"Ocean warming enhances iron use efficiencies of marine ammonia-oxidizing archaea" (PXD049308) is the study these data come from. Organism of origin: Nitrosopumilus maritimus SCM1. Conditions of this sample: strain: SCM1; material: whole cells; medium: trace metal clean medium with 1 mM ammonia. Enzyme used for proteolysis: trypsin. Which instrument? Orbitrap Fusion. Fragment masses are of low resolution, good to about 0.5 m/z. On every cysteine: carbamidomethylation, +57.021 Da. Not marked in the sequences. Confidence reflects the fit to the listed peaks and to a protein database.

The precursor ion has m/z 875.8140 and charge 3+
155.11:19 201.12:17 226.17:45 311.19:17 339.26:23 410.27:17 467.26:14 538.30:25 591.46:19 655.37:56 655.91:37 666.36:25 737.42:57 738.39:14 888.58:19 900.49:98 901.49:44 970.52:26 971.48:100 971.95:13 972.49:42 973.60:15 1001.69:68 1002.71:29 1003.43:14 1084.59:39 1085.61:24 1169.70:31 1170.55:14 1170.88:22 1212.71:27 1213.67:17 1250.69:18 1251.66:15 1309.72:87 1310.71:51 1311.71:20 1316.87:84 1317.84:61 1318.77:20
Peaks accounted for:
467.26  y3+
538.30  y4+
666.36  y5+
737.42  y6+
900.49  y7+
971.48  y8+
1084.59  y9+
1212.71  y11+
1309.72  y12+
655.37  y12++
591.46  b5+
888.58  b8+
1001.69  b9+
1169.70  b11+
1316.87  b12+
738.39  y6+ isotope
901.49  y7+ isotope
1002.71  b9+ isotope
1085.61  y9+ isotope
1170.55  b11+ isotope
1213.67  y11+ isotope
1310.71  y12+ isotope
1317.84  b12+ isotope
Call: IINIHPSLLPAFPGALAYAQAYER
Certainty: 99%
Other possibilities: none
Calculated mass: 2624.4115 Da | Error: +3.3 ppm | Explained intensity: 72% | From protein: Formyl transferase domain protein (Nmar_0223, A9A2Z1)